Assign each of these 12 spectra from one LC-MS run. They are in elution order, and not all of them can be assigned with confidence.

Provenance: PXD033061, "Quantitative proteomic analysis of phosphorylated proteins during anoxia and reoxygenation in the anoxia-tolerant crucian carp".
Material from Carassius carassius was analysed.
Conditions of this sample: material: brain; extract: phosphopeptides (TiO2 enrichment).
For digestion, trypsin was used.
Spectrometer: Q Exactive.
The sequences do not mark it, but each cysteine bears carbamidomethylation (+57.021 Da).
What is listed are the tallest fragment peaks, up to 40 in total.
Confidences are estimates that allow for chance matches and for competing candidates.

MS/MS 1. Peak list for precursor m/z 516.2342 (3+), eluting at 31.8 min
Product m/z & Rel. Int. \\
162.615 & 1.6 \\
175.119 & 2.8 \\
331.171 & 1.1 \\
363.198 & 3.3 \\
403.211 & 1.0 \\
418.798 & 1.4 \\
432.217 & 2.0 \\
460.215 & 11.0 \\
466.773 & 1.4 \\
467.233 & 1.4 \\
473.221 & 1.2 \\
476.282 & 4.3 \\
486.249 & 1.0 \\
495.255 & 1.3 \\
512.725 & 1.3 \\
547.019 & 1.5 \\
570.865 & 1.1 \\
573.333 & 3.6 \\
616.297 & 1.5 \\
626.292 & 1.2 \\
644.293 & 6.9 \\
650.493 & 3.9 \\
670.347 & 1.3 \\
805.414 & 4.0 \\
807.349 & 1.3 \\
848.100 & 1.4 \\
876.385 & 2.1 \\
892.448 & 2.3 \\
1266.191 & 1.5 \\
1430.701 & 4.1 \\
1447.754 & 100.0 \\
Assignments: 175.12 = y1+, 363.20 = y3+, 476.28 = y4+, 573.33 = y5+, 331.17 = b3+, 460.22 = b4+, 644.29 = b6+, 805.41 = y7-H3PO4+, 403.21 = y7-H3PO4++, 892.45 = y8-H3PO4+, 495.26 = y9-H3PO4++, 626.29 = b6-H2O+, 876.39 = b8-H3PO4+, 432.22 = a4+
Peptide matches: {"RSSEPSYS(ph)PISTR": "near certain, 99%"}
Protein: Chondroitin sulfate proteoglycan 5b isoform X1 (cspg5b, A0A6P6RIY3)

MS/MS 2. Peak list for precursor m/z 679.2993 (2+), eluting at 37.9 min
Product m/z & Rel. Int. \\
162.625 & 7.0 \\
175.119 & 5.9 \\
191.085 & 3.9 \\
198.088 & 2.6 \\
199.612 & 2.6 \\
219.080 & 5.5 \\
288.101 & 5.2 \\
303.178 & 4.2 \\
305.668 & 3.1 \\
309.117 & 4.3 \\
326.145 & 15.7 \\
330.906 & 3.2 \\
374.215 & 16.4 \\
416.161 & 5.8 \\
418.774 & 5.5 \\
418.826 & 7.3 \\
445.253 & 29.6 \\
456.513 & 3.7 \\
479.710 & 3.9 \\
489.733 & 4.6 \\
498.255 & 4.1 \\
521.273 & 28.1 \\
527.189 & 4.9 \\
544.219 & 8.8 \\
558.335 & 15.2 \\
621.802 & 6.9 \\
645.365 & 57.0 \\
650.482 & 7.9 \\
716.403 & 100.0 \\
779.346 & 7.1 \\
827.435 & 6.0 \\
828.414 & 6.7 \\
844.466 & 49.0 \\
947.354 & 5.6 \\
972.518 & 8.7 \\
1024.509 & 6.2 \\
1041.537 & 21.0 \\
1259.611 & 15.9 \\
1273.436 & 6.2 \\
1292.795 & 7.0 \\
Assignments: 175.12 = y1+, 303.18 = y2+, 374.22 = y3+, 445.25 = y4+, 558.34 = y5+, 645.37 = y6+, 716.40 = y7+, 844.47 = y8+, 972.52 = y9+, 219.08 = b2+, 827.44 = y8-NH3+, 1041.54 = y10-H3PO4+, 521.27 = y10-H3PO4++, 288.10 = b3-H3PO4+, 416.16 = b4-H3PO4+, 544.22 = b5-H3PO4+, 191.09 = a2+
Peptide matches: {"SMS(ph)QQASIAAQR": "near certain, 99%"}
Protein: Vacuolar protein sorting-associated protein 26B (LOC113058371, A0A6P6LBQ9)

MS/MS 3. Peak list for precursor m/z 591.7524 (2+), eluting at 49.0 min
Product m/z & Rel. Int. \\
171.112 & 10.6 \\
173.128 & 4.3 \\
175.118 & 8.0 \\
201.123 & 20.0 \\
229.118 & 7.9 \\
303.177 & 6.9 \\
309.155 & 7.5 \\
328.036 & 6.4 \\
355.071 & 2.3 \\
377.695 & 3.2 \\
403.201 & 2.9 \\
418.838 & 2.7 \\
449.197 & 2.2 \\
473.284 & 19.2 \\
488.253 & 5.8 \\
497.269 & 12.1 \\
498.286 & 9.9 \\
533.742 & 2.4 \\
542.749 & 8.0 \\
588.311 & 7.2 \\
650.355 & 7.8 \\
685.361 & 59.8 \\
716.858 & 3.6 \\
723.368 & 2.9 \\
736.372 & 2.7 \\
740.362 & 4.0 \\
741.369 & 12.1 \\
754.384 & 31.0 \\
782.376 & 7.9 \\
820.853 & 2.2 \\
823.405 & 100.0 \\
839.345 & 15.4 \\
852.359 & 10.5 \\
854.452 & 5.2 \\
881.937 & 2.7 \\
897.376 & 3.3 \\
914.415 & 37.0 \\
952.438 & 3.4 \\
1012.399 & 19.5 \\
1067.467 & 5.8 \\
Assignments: 175.12 = y1+, 303.18 = y2+, 473.28 = y4+, 588.31 = y5+, 685.36 = y6+, 852.36 = y7+, 1012.40 = y8+, 171.11 = b2+, 754.38 = y7-H3PO4+, 377.70 = y7-H3PO4++, 914.42 = y8-H3PO4+, 328.04 = internal-CS(ph)
Peptide matches: {"GLCS(ph)PDGLQR": "near certain, 99%"}
Protein: Neurabin-1 (LOC113119365, A0A6P6RGN4)

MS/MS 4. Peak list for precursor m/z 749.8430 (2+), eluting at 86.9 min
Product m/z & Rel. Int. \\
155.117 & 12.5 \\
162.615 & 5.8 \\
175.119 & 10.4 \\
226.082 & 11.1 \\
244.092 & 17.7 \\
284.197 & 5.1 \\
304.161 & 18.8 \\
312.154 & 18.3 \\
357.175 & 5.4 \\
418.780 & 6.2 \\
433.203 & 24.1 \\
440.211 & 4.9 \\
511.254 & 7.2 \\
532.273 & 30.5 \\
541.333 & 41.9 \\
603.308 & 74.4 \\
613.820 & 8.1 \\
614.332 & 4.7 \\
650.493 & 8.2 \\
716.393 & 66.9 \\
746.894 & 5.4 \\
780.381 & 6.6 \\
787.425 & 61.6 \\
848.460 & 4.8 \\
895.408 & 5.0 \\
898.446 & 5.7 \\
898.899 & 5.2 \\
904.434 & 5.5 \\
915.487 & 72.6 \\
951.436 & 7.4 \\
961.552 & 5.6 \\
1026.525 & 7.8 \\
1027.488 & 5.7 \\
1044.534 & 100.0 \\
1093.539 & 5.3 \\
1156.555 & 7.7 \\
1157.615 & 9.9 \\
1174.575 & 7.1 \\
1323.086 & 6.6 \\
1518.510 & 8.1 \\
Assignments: 175.12 = y1+, 304.16 = y2+, 433.20 = y3+, 532.27 = y4+, 603.31 = y5+, 716.39 = y6+, 787.43 = y7+, 915.49 = y8+, 1044.53 = y9+, 1157.62 = y10+, 1026.53 = y9-H2O+, 613.82 = y11-H3PO4++, 244.09 = b3-H3PO4+, 357.18 = b4-H3PO4+, 284.20 = internal-LAV
Peptide matches: {"SSS(ph)IEQALAVEER": "toss-up, 45%", "SS(ph)SIEQALAVEER": "toss-up, 40%", "S(ph)SSIEQALAVEER": "long shot, 15%"}
Positional isomers that this scan does not fully resolve.
Protein: Regulating synaptic membrane exocytosis protein 1-like isoform X3 (LOC113106397, A0A6P6PVD4)

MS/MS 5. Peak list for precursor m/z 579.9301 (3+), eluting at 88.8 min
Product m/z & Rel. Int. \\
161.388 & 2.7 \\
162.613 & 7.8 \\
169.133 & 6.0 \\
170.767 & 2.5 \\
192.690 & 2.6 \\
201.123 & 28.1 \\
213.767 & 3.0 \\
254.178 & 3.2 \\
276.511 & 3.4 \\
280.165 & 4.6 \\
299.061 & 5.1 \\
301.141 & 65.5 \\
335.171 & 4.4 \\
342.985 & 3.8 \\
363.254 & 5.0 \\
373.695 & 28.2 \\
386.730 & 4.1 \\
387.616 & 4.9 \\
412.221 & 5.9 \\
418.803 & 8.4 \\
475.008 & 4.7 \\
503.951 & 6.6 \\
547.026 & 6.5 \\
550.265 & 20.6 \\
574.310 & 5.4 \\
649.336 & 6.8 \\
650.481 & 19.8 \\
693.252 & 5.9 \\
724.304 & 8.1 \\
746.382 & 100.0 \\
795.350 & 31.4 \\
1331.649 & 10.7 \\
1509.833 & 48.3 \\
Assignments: 335.17 = y3+, 550.27 = y5+, 649.34 = y6+, 746.38 = y7+, 373.70 = y7++, 693.25 = b6+, 724.30 = b7-H3PO4+, 795.35 = b8-H3PO4+, 412.22 = internal-PVSQ
Peptide matches: {"EAS(ph)PIDEAVPVSQMGK": "very likely, 90%"}
Protein: Microtubule-associated protein 1B (LOC113076140, A0A6P6N644)

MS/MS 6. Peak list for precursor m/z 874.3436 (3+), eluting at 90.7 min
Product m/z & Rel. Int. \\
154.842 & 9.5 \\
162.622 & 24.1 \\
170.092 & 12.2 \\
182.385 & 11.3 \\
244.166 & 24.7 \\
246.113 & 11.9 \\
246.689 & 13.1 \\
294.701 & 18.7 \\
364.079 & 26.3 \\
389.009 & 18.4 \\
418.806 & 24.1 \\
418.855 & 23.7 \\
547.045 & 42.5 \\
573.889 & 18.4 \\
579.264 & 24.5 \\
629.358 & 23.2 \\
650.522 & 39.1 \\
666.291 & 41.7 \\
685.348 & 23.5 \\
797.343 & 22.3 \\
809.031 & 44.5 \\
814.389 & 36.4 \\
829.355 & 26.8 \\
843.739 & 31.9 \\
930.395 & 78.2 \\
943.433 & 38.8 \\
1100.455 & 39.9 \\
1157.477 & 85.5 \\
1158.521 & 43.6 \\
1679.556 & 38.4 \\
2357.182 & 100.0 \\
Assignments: 579.26 = y4+, 666.29 = y5+, 829.36 = y6+, 930.40 = y7+, 685.35 = b6+, 814.39 = b7+, 943.43 = b8+, 1100.46 = y9-H3PO4+, 1157.48 = y10-H3PO4+
Peptide matches: {"KVAEQEEEQS(ph)QGS(ph)TTYSDWMK": "toss-up, 55%", "KVAEQEEEQS(ph)QGST(ph)TYSDWMK": "long shot, 35%"}
Positional isomers that this scan does not fully resolve.

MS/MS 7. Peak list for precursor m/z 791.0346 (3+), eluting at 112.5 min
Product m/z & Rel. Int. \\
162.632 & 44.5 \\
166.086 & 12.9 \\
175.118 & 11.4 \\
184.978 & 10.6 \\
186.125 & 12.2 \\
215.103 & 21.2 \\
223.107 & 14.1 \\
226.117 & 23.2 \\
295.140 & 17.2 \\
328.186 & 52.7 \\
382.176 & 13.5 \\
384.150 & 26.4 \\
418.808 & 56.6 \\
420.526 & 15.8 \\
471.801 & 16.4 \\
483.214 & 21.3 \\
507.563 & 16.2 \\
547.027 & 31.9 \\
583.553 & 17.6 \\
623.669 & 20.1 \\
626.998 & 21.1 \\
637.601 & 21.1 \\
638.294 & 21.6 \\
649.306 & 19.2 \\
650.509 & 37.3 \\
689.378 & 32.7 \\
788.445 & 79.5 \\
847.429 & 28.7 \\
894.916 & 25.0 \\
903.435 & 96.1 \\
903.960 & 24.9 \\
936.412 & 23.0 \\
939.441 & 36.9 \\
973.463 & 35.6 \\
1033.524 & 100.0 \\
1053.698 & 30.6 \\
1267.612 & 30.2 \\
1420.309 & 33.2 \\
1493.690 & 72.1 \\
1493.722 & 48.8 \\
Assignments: 689.38 = y6+, 788.45 = y7+, 1033.52 = y9+, 1267.61 = y11+, 1493.72 = y13+, 903.44 = y16++, 215.10 = b2+, 328.19 = b3+, 894.92 = y16-NH3++, 973.46 = y18-H3PO4++, 226.12 = internal-PQ
Peptide matches: {"VDLAS(ph)PQSPESFNMVDEIGKK": "very likely, 85%"}
Protein: Sodium/hydrogen exchanger (LOC113115650, A0A6P6QZU4)

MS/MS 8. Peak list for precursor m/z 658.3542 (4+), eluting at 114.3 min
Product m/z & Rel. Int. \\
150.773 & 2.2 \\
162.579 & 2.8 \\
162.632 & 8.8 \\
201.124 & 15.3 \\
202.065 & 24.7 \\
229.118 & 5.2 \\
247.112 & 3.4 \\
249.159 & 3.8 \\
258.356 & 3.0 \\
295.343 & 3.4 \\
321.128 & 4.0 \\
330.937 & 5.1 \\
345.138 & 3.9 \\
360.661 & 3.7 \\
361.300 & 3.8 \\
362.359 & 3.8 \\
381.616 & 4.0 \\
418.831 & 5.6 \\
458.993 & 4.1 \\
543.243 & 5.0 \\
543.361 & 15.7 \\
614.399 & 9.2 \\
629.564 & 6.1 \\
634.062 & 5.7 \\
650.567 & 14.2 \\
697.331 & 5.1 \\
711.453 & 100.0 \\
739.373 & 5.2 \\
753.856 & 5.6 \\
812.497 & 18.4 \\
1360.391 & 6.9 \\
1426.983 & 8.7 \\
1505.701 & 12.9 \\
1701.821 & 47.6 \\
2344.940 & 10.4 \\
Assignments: 543.36 = y5+, 614.40 = y6+, 711.45 = y7+, 812.50 = y8+, 1505.70 = b13+, 1701.82 = b15-H2O+, 249.16 = a2+, 201.12 = internal-TV
Peptide matches: {"YIEKAS(ph)PLHESGIITVTPAAAILR": "toss-up, 40%", "YIEKASPLHES(ph)GIITVTPAAAILR": "long shot, 10%"}
Positional isomers that this scan does not fully resolve.

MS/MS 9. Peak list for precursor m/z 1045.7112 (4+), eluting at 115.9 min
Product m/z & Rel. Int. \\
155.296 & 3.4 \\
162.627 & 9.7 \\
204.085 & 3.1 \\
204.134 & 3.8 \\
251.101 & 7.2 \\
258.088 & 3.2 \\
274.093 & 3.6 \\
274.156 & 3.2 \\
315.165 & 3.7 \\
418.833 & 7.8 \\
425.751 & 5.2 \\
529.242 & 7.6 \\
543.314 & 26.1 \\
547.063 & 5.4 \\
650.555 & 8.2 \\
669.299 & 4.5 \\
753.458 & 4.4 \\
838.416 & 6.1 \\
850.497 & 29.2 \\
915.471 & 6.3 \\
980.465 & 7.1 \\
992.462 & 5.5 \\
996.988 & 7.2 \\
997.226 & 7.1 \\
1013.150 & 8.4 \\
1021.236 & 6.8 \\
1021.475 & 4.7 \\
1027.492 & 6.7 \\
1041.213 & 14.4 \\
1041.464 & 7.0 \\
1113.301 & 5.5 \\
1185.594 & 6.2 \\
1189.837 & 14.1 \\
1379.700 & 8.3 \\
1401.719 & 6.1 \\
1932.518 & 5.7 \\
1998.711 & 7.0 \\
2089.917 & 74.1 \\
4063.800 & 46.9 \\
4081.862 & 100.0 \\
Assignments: none
Peptide matches: unidentified

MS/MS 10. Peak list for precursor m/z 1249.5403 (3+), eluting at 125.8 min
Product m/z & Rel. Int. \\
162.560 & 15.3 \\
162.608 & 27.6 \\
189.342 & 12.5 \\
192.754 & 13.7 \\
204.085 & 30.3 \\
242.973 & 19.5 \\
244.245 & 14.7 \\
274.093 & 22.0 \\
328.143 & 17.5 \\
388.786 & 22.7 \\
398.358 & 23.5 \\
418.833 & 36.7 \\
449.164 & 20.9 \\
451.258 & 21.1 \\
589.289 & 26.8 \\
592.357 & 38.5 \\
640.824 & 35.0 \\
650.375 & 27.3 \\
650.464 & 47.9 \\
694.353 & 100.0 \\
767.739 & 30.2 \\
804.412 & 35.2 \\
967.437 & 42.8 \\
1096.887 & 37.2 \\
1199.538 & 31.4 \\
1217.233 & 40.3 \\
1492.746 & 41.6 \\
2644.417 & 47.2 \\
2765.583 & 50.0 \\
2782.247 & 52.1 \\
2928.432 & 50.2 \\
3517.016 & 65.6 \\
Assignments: 451.26 = y3+, 694.35 = y6+, 967.44 = y9+, 1199.54 = y11+, 592.36 = b5+, 640.82 = b11++, 804.41 = b14++
Peptide matches: {"HKLNVPETMTEVLDVS(ph)DEEGEDTMTGDGGEYLR": "toss-up, 55%"}

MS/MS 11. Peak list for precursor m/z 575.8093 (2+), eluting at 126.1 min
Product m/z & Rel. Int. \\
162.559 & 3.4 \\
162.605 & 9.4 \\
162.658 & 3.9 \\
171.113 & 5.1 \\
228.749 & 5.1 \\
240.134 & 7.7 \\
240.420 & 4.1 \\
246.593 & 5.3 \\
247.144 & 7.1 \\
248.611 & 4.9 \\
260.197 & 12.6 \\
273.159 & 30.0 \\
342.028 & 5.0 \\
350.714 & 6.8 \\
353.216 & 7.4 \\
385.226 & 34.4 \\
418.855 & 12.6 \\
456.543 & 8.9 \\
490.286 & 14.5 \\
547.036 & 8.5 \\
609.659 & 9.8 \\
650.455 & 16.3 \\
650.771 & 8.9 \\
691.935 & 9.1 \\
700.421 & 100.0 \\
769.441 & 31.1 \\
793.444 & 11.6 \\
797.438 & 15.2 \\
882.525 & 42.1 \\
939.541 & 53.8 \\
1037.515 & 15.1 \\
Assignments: 260.20 = y2+, 490.29 = y4+, 700.42 = y6+, 350.71 = y6++, 1037.52 = y9+, 171.11 = b2+, 769.44 = y7-H3PO4+, 385.23 = y7-H3PO4++, 882.53 = y8-H3PO4+, 939.54 = y9-H3PO4+, 353.22 = b4-H3PO4+, 793.44 = b8-H3PO4+
Peptide matches: {"LGLS(ph)PLTELK": "near certain, 99%"}
Protein: Tumor protein D54-like isoform X1 (LOC113094683, A0A6P6P616)

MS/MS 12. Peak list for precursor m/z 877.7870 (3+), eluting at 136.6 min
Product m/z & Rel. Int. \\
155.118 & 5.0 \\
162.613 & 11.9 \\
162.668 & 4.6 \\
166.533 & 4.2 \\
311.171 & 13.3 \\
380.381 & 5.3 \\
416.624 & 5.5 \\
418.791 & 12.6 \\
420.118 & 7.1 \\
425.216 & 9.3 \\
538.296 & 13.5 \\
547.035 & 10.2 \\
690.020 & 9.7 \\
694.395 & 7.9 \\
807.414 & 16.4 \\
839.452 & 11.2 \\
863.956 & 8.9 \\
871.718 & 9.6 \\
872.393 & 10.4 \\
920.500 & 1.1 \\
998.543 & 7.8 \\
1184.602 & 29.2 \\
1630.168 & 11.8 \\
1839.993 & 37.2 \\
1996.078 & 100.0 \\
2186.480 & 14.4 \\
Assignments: 1184.60 = y12+, 807.41 = y17++, 863.96 = y18++, 1839.99 = y19+, 920.50 = y19++, 1996.08 = y21+, 998.54 = y21++, 311.17 = b3-H3PO4+, 425.22 = b4-H3PO4+, 538.30 = b5-H3PO4+
Peptide matches: {"S(ph)IQNLGVLLTTGAVGHTSVATGEGLR": "very likely, 90%"}